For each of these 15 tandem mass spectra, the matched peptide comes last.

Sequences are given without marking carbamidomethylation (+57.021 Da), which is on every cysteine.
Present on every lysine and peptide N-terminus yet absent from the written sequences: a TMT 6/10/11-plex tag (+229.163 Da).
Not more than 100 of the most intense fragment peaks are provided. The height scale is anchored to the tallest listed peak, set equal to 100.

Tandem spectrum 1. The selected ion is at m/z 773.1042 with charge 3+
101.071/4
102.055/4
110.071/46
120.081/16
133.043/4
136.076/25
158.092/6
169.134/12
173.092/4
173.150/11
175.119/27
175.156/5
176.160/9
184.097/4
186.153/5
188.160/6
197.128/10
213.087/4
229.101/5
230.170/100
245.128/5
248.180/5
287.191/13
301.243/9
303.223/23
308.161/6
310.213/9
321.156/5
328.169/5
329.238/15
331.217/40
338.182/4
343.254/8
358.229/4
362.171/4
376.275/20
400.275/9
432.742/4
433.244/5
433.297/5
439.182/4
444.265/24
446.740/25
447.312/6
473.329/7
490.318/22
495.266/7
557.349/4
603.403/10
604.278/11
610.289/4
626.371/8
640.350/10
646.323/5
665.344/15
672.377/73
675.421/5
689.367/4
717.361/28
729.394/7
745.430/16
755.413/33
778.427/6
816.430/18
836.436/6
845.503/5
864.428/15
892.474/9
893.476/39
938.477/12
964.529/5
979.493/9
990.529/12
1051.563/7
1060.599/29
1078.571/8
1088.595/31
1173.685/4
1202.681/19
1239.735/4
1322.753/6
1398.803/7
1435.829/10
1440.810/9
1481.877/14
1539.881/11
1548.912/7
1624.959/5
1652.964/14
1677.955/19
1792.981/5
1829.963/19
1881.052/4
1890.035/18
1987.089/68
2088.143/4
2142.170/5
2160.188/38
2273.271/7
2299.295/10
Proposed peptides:
- TPPDEIKNSVLPMVYR, probability 99%
Peak assignments: y1 (175.119) | y2 (338.182) | y5 (665.344) | y6 (778.427) | y8 (964.529) | y9 (1078.571) | y10 (1435.829) | y11 (1548.912) | y12 (1677.955) | y13 (1792.981) | y14 (1890.035) | y15 (1987.089) | b1 (331.217) | b4 (640.350) | b7 (1239.735) | b9 (1440.810) | b10 (1539.881) | b11 (1652.964) | b13 (1881.052) | y1-17 (158.092) | y2-17 (321.156) | a1 (303.223) | a2 (400.275) | a11 (1624.959) | VLP internal (310.213) | PMV internal (328.169) | PPDE internal (439.182) | Imm-E (102.055) | Imm-Y (136.076) | cleaved tag (230.170)

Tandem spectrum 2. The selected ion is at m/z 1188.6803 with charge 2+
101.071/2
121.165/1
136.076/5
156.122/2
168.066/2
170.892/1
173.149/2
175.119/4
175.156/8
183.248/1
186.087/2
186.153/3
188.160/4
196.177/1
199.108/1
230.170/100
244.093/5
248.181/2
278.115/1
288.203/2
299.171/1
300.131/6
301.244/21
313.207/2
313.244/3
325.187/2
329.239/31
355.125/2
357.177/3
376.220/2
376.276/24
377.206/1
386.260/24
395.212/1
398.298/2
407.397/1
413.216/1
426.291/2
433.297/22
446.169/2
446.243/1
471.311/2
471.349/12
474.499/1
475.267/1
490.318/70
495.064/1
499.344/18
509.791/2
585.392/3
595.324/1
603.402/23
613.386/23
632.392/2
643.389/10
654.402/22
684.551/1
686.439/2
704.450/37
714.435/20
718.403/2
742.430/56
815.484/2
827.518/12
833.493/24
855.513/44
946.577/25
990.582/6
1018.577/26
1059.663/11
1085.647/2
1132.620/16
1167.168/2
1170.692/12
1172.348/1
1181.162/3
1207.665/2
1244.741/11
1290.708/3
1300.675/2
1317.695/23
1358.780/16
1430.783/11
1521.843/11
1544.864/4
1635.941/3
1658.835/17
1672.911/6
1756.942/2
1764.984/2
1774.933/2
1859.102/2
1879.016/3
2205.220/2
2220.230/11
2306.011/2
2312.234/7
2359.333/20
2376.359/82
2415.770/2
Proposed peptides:
- VGLNELYNGQILETIGGK, probability 99%
Peak assignments: y1 (376.276) | y2 (433.297) | y3 (490.318) | y4 (603.402) | y5 (704.450) | y6 (833.493) | y7 (946.577) | y8 (1059.663) | y10 (1244.741) | y11 (1358.780) | y12 (1521.843) | b1 (329.239) | b2 (386.260) | b3 (499.344) | b4 (613.386) | b5 (742.430) | b6 (855.513) | b7 (1018.577) | b8 (1132.620) | b10 (1317.695) | b11 (1430.783) | b13 (1672.911) | y4-18 (585.392) | y5-18 (686.439) | y6-18 (815.484) | y9-17 (1170.692) | b10-17 (1300.675) | b14-17 (1756.942) | a1 (301.244) | a3 (471.349) | a5 (714.435) | a6 (827.518) | a7 (990.582) | p (2376.359) | GQ internal (186.087) | NE internal (244.093) | YN internal (278.115) | GQI internal (299.171) | NGQ internal (300.131) | LNE internal (357.177) | NGQI internal (413.216) | Imm-Q (101.071) | Imm-Y (136.076) | cleaved tag (230.170)

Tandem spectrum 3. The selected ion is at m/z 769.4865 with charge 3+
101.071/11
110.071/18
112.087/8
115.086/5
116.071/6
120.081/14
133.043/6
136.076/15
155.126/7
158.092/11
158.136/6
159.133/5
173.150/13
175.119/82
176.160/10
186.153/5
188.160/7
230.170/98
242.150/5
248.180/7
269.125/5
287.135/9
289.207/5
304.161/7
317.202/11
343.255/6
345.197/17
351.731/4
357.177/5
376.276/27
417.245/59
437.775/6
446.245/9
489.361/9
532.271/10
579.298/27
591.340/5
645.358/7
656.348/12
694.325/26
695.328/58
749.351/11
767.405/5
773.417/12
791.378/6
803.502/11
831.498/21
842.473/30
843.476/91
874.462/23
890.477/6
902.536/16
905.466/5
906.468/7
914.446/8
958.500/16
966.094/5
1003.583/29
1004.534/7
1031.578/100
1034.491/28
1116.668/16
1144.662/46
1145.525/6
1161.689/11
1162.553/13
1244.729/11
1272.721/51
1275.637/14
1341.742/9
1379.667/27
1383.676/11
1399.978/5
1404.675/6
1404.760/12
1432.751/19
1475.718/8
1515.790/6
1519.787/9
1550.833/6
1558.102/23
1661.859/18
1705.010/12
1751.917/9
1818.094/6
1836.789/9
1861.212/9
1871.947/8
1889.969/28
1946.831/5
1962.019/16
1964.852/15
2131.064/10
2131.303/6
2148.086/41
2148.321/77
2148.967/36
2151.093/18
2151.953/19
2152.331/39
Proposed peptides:
- TDTSDKKLQLIK, probability 90%
Peak assignments: y1 (376.276) | y2 (489.361) | y7 (1558.102) | y10 (1861.212) | b2 (446.245) | b5 (749.351) | b9 (1705.010) | b10 (1818.094) | b11^2 (966.094) | Imm-Q (101.071) | cleaved tag (230.170)

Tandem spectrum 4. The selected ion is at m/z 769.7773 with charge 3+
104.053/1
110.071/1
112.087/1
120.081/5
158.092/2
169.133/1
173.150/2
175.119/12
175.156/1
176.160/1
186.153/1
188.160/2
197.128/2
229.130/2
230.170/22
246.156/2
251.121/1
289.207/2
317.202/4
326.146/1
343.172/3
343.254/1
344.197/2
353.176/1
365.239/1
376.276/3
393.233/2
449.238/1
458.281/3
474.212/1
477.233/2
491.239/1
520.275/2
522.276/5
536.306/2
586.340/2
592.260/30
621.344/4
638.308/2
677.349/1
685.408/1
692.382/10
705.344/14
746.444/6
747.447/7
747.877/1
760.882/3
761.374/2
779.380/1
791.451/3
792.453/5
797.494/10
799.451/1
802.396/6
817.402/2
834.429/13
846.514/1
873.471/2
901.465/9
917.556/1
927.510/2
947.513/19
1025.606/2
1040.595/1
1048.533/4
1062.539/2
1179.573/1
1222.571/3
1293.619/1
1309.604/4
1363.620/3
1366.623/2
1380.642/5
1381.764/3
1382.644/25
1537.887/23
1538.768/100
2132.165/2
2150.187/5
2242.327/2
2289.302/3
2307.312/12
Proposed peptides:
- IDQVNQLLELDHQKR, probability 90%
Peak assignments: y1 (175.119) | y4 (797.494) | y6 (1025.606) | b1 (343.254) | b2 (458.281) | b3 (586.340) | b4 (685.408) | b5 (799.451) | b6 (927.510) | b7 (1040.595) | y1-17 (158.092) | p (2307.312) | Imm-H (110.071) | Imm-R-17 (112.087) | cleaved tag (230.170)

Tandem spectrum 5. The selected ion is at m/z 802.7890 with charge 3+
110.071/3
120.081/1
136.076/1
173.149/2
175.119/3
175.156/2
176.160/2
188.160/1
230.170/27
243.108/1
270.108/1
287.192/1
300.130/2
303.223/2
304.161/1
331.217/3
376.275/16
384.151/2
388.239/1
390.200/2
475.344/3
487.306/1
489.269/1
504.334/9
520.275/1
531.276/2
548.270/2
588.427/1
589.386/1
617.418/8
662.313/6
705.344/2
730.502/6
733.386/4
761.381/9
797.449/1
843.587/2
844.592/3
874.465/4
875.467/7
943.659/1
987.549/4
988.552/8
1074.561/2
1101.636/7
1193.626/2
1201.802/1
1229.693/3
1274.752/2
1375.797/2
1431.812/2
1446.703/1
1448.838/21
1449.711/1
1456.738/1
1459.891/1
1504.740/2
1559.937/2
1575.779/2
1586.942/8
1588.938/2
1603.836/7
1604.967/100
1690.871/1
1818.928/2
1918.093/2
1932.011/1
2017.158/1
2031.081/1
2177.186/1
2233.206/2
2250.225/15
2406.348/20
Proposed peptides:
- CVSELEEEKQQLVK, probability 90%
Peak assignments: y1 (376.275) | y2 (475.344) | y3 (588.427) | y6 (1201.802) | y8 (1459.891) | y9 (1588.938) | y12 (1918.093) | y13 (2017.158) | b1 (390.200) | b2 (489.269) | b4 (705.344) | b10 (1690.871) | b11 (1818.928) | b12 (1932.011) | b13 (2031.081) | p (2406.348) | cleaved tag (230.170)

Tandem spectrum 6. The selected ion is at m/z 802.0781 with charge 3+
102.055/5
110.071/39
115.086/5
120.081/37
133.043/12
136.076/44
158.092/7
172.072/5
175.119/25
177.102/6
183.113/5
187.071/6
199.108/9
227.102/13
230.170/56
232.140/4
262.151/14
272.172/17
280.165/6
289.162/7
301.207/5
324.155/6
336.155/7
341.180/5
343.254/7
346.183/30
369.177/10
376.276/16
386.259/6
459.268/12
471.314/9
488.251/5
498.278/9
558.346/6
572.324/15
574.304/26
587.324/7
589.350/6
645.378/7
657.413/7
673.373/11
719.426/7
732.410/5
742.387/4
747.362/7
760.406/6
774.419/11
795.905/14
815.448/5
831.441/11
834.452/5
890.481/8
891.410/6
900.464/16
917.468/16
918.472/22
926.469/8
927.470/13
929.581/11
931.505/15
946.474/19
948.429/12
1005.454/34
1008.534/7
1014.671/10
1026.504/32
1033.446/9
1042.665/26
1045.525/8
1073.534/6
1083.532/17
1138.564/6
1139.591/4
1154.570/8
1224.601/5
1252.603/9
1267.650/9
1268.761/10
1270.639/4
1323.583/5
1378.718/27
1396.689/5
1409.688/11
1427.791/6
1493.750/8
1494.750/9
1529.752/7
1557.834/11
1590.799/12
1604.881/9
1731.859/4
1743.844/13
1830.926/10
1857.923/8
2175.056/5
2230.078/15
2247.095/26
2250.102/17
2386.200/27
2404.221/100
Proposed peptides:
- GTADVTHDLQEMKEESR, probability 99%
Peak assignments: y1 (175.119) | y2 (262.151) | y6 (1008.534) | y9 (1378.718) | y10 (1493.750) | y12 (1731.859) | y13 (1830.926) | b4 (574.304) | b5 (673.373) | b6 (774.419) | b8 (1026.504) | b9 (1139.591) | b10 (1267.650) | b11 (1396.689) | y1-17 (158.092) | a5 (645.378) | p (2404.221) | Imm-E (102.055) | Imm-H (110.071) | cleaved tag (230.170) | y10 M+1 (1494.750)

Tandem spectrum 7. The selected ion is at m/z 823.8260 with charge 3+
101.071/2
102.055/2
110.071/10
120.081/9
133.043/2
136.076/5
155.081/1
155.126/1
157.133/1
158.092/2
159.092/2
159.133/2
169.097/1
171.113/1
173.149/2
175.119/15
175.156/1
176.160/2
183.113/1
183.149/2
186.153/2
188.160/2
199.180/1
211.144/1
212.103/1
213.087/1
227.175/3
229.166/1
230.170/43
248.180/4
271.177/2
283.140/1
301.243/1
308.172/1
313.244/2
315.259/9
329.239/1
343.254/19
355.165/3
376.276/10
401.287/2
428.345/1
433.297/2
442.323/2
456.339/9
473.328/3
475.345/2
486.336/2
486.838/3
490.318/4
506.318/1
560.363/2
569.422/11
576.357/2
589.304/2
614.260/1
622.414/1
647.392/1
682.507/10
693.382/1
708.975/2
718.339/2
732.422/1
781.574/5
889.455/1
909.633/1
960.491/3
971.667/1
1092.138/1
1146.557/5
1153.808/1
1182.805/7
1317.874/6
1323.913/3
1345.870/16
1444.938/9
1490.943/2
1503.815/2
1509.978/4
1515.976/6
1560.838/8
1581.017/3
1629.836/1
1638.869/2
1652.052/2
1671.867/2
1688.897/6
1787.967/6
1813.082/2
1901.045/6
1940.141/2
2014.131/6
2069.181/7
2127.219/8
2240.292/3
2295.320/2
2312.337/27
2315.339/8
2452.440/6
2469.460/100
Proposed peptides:
- LLLLVQGKGEAACQELLR, probability 99%
Peak assignments: y1 (175.119) | y3 (401.287) | y7 (889.455) | y8 (960.491) | y10 (1146.557) | y11 (1503.815) | y12 (1560.838) | y13 (1688.897) | y14 (1787.967) | y15 (1901.045) | y16 (2014.131) | y17 (2127.219) | b1 (343.254) | b2 (456.339) | b3 (569.422) | b4 (682.507) | b5 (781.574) | b6 (909.633) | b8 (1323.913) | b10 (1509.978) | b11 (1581.017) | b12 (1652.052) | b14 (1940.141) | b15 (2069.181) | y1-17 (158.092) | y2-17 (271.177) | y13-17 (1671.867) | a1 (315.259) | a2 (428.345) | p (2469.460) | Imm-Q (101.071) | Imm-E (102.055) | Imm-C(cam) (133.043) | cleaved tag (230.170)

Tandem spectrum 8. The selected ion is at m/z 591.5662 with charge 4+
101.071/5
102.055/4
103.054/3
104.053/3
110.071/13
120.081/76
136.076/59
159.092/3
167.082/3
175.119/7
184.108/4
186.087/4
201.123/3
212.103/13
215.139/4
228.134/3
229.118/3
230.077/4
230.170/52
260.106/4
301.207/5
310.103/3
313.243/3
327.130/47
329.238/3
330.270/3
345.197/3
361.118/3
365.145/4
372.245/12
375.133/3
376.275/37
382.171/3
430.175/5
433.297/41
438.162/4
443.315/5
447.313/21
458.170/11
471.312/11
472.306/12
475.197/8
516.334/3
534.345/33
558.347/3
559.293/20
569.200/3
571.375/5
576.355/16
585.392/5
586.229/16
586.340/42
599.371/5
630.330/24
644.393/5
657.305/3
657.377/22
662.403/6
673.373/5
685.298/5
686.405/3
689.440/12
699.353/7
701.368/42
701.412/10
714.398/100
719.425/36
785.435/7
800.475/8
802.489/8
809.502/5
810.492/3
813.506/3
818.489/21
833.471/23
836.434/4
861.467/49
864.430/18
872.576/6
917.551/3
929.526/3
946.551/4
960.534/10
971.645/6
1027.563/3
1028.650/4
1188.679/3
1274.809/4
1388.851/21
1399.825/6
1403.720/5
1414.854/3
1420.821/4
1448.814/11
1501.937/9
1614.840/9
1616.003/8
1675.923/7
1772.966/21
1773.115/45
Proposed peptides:
- AAVDAGFVPNDMQVGQTGK, probability 99%
Peak assignments: y1 (376.275) | y2 (433.297) | y3 (534.345) | y4 (662.403) | y5 (719.425) | y6 (818.489) | y7 (946.551) | y11 (1403.720) | b1 (301.207) | b2 (372.245) | b3 (471.312) | b4 (586.340) | b5 (657.377) | b6 (714.398) | b7 (861.467) | b8 (960.534) | y3-18 (516.334) | y4-18 (644.393) | y5-18 (701.412) | y6-18 (800.475) | y7-17 (929.526) | a3 (443.315) | a4 (558.347) | a6 (686.405) | a7 (833.471) | PN-28 internal (184.108) | GQ internal (186.087) | PN internal (212.103) | QV internal (228.134) | ND internal (230.077) | MQ internal (260.106) | PND internal (327.130) | NDM internal (361.118) | DMQ internal (375.133) | PNDM internal (458.170) | PNDMQ internal (586.229) | PNDMQV internal (685.298) | Imm-Q (101.071) | Imm-M (104.053) | Imm-F (120.081) | cleaved tag (230.170)

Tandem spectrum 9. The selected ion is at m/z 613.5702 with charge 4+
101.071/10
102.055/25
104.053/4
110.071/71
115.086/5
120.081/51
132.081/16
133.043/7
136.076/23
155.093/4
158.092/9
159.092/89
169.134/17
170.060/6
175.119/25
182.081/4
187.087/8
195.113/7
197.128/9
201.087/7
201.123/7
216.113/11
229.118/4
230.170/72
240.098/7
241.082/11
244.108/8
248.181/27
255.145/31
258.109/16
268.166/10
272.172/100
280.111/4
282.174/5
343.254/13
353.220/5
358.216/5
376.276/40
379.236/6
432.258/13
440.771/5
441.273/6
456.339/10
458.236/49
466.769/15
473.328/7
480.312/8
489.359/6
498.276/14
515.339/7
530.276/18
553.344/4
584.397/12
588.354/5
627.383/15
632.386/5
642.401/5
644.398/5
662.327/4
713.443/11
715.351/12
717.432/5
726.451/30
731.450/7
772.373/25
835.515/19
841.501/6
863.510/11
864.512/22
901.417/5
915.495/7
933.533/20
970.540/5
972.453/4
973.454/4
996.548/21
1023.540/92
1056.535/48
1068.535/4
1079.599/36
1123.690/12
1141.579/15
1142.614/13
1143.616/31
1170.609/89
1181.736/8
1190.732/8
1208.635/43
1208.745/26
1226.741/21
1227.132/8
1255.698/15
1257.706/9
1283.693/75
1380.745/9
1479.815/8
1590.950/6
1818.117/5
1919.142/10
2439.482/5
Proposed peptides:
- LHFVHCFLPVAEGWAGEPR, probability 99%
Peak assignments: y1 (175.119) | y2 (272.172) | y4 (458.236) | y6 (715.351) | y7 (772.373) | y8 (901.417) | y9 (972.453) | b1 (343.254) | b2 (480.312) | b3 (627.383) | b4 (726.451) | b5 (863.510) | b5^2 (432.258) | b6 (1023.540) | b7 (1170.609) | b8 (1283.693) | b9 (1380.745) | b10 (1479.815) | y1-17 (158.092) | y2-17 (255.145) | a5 (835.515) | a7 (1142.614) | a8 (1255.698) | PV-28 internal (169.134) | PV internal (197.128) | AE internal (201.087) | GW-28 internal (216.113) | AEG-18 internal (240.098) | GW internal (244.108) | AEG internal (258.109) | PVA internal (268.166) | FLP internal (358.216) | Imm-E (102.055) | Imm-H (110.071) | Imm-F (120.081) | Imm-C(cam) (133.043) | Imm-W (159.092) | cleaved tag (230.170) | y9 M+1 (973.454)

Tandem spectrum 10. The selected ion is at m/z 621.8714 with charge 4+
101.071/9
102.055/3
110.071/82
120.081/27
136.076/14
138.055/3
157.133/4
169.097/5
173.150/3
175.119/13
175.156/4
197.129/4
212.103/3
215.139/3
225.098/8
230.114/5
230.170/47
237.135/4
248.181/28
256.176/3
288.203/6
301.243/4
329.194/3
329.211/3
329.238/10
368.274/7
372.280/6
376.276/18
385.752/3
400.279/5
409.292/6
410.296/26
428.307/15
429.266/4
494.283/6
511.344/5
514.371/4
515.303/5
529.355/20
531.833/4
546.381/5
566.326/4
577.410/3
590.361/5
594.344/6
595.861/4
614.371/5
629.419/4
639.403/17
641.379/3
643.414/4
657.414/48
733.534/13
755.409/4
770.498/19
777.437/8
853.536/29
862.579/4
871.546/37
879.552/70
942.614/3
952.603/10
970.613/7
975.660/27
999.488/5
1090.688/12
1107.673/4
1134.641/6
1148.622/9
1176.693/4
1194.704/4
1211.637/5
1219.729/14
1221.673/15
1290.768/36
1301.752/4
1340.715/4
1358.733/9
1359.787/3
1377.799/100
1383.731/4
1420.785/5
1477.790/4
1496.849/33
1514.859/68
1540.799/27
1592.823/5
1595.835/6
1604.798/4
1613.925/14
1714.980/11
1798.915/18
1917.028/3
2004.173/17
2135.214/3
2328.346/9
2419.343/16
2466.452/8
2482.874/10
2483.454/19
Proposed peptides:
- VVTQITVHSAEDLEKK, probability 99%
Peak assignments: y1 (376.276) | y2 (733.534) | y3 (862.579) | y4 (975.660) | y5 (1090.688) | y6 (1219.729) | y7 (1290.768) | y8 (1377.799) | y9 (1514.859) | y10 (1613.925) | y11 (1714.980) | b1 (329.238) | b2 (428.307) | b3 (529.355) | b4 (657.414) | b5 (770.498) | b6 (871.546) | b7 (970.613) | b8 (1107.673) | b9 (1194.704) | b12^2 (755.409) | y8-18 (1359.787) | y9-18 (1496.849) | b2-18 (410.296) | b3-18 (511.344) | b4-18 (639.403) | b6-18 (853.536) | b7-18 (952.603) | b9-18 (1176.693) | a1 (301.243) | a4 (629.419) | a7 (942.614) | IT-18 internal (197.129) | TQ-18 internal (212.103) | IT internal (215.139) | HS internal (225.098) | TQ internal (230.114) | VH internal (237.135) | Imm-Q (101.071) | Imm-E (102.055) | Imm-H (110.071) | cleaved tag (230.170)

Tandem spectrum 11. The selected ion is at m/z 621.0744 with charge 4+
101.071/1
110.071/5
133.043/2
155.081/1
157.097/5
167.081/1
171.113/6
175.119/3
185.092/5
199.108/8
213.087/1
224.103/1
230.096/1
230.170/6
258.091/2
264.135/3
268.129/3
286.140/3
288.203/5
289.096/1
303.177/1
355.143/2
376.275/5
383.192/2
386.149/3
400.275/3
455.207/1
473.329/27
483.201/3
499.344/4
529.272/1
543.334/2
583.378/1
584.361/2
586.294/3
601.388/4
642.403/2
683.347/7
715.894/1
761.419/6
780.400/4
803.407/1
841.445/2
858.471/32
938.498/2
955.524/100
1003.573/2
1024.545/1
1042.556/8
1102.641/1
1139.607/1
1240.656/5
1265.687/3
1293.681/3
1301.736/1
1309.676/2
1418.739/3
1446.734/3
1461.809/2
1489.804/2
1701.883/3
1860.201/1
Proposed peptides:
- AELVCLSGPHPVPDPPGPEGAR, probability 90%
Peak assignments: y1 (175.119) | y3 (303.177) | y5 (529.272) | y6 (586.294) | y7 (683.347) | y8 (780.400) | b3 (543.334) | b4 (642.403) | b10 (1293.681) | b12 (1489.804) | b14 (1701.883) | a10 (1265.687) | a12 (1461.809) | Imm-H (110.071) | Imm-C(cam) (133.043) | cleaved tag (230.170)

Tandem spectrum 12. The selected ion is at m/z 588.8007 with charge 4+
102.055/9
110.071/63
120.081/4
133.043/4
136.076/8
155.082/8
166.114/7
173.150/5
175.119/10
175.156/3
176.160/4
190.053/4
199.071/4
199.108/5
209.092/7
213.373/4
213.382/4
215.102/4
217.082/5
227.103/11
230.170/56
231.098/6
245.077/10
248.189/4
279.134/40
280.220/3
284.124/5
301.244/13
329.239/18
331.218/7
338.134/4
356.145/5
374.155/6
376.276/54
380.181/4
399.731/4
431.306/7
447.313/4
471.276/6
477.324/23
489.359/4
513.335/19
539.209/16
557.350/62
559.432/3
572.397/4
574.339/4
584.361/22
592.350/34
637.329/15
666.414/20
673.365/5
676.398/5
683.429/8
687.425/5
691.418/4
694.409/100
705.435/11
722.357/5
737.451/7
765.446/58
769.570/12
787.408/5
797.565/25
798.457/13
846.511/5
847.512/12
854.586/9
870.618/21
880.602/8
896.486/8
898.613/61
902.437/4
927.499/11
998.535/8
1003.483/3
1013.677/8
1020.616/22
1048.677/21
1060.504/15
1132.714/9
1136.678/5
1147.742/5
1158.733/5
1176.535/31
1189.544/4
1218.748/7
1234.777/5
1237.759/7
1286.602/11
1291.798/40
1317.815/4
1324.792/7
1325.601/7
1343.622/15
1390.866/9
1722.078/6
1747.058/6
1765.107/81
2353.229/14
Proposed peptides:
- VLDHAMIGPEGTDNCHK, probability 99%
Peak assignments: y1 (376.276) | y2 (513.335) | y3 (673.365) | y4 (787.408) | y5 (902.437) | y6 (1003.483) | y7 (1060.504) | y8 (1189.544) | y9 (1286.602) | y10 (1343.622) | b1 (329.239) | b3 (557.350) | b4 (694.409) | b5 (765.446) | b6 (896.486) | y10-18 (1325.601) | b4-18 (676.398) | a1 (301.244) | a4 (666.414) | a5 (737.451) | GPE internal (284.124) | Imm-E (102.055) | Imm-H (110.071) | Imm-C(cam) (133.043) | cleaved tag (230.170)

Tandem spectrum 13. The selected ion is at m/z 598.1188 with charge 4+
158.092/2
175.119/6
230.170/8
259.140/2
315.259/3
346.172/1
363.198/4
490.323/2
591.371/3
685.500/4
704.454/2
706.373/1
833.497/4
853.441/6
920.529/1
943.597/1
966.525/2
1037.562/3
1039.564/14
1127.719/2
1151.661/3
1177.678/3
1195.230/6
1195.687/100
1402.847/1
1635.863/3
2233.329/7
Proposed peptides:
- VKEQLAFQVEQVKR, probability 90%
Peak assignments: y1 (175.119) | b4 (943.597) | b6 (1127.719) | b8 (1402.847) | y1-17 (158.092) | b12-18^2 (920.529) | p^2 (1195.230) | cleaved tag (230.170)

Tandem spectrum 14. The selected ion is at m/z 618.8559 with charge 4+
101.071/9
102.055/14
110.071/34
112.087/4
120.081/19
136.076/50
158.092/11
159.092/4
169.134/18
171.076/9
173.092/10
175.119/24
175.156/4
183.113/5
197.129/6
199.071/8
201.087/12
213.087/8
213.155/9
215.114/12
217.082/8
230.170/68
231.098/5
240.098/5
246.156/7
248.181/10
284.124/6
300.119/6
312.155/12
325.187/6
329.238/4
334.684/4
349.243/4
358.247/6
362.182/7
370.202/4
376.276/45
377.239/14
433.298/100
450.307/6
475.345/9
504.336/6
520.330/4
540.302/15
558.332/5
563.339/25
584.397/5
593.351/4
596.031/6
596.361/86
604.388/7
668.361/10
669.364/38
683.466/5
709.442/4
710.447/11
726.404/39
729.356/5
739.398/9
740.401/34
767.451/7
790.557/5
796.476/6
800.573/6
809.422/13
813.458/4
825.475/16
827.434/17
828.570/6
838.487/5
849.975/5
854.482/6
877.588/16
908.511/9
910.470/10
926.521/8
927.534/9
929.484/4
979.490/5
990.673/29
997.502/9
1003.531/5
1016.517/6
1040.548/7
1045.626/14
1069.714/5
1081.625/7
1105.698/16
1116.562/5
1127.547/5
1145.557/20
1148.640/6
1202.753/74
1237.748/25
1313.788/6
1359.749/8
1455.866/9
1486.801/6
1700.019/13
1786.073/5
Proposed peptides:
- FSVYVTESQPDLSGKK, probability 98%
Peak assignments: y1 (376.276) | y3 (790.557) | y4 (877.588) | y5 (990.673) | y6 (1105.698) | y7 (1202.753) | b1 (377.239) | b3 (563.339) | b4 (726.404) | b5 (825.475) | b6 (926.521) | y8-17 (1313.788) | b6-18 (908.511) | b15-17^2 (1040.548) | a1 (349.243) | Imm-Q (101.071) | Imm-E (102.055) | Imm-F (120.081) | Imm-Y (136.076) | cleaved tag (230.170)

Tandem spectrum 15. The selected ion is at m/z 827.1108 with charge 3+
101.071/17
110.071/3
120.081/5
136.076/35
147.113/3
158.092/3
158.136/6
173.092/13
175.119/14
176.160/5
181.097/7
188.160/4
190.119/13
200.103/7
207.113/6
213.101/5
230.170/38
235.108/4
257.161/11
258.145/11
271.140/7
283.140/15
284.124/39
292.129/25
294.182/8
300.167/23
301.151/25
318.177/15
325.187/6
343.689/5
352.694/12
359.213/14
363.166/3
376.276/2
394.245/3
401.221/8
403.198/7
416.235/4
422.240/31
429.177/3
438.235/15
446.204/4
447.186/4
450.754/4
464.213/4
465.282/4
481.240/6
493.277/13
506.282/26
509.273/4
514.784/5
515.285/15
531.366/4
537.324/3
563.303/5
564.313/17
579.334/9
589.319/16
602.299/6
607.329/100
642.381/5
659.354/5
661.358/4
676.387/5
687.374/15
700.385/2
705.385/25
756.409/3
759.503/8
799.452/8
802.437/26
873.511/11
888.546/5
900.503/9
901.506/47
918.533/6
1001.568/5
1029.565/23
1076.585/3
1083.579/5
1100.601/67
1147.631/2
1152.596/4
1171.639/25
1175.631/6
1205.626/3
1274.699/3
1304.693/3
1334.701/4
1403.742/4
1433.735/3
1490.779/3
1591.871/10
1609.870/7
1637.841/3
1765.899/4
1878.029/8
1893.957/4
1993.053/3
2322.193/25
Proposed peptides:
- AADDSKEVESFQQLLNAR, probability 90%
Peak assignments: y1 (175.119) | y9 (1076.585) | y10 (1205.626) | y11 (1304.693) | y12 (1433.735) | y14 (1878.029) | y15 (1993.053) | b4 (602.299) | b7 (1175.631) | b8 (1274.699) | b9 (1403.742) | b10 (1490.779) | b11 (1637.841) | b12 (1765.899) | b13 (1893.957) | y1-17 (158.092) | b6-17 (1029.565) | b6-17^2 (515.285) | a7 (1147.631) | Imm-Q (101.071) | Imm-F (120.081) | cleaved tag (230.170)

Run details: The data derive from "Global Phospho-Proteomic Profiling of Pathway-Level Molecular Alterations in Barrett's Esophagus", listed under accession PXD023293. Sample origin: Homo sapiens. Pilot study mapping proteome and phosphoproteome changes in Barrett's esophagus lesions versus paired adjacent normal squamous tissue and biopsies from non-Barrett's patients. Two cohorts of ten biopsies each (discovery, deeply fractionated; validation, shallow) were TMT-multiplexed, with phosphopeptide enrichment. The digest was prepared with trypsin. Acquisition was done on Q Exactive HF-X. Where isotope peaks gave a fragment's charge, it was converted to its singly charged m/z.